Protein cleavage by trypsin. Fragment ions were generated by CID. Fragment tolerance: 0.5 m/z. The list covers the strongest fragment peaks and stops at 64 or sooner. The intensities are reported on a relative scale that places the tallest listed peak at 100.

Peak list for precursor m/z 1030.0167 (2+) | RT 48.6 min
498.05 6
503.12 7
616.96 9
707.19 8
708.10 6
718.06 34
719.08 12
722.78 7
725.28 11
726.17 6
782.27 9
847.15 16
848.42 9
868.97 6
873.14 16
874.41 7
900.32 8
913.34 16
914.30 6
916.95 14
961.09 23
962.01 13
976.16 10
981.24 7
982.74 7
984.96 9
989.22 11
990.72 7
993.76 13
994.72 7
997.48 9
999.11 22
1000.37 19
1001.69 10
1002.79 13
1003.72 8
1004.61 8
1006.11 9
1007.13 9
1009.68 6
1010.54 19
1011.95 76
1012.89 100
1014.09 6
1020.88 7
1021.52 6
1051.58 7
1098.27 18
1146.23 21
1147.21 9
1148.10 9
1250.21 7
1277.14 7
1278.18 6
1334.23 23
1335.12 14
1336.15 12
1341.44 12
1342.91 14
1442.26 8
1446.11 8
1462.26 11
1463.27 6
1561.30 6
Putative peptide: ILTAVVQGMNANETNNDVR
Est. probability: 0.99
Modified residues: none
Chemical formula: C84H143N27O31S
Calculated mass: 2058.0164 Da
Intensity explained: 39%
Bonds covered: 11 of 18
Neutral mass: 2058.019 Da
Order taken from the database: T3-V5, N10-A11, N16-R19
Marked peaks: y4 at 503.12, y5 at 616.96, y6 at 718.06, y7 at 847.15, y8 at 961.09, y10 at 1146.23, y11 at 1277.14, y12 at 1334.23, y13 at 1462.26, y14 at 1561.30, y17 2+ at 916.95, b5 at 498.05, b7 at 725.28, b8 at 782.27, b9 at 913.34, b11 at 1098.27, b13 at 1341.44, b7-H2O at 707.19, prec-H2O 2+ at 1020.88, y6 iso1 at 719.08, b7 iso1 at 726.17, b9 iso1 at 914.30, y8 iso1 at 962.01, y10 iso1 at 1147.21, y11 iso1 at 1278.18, y12 iso1 at 1335.12, y13 iso1 at 1463.27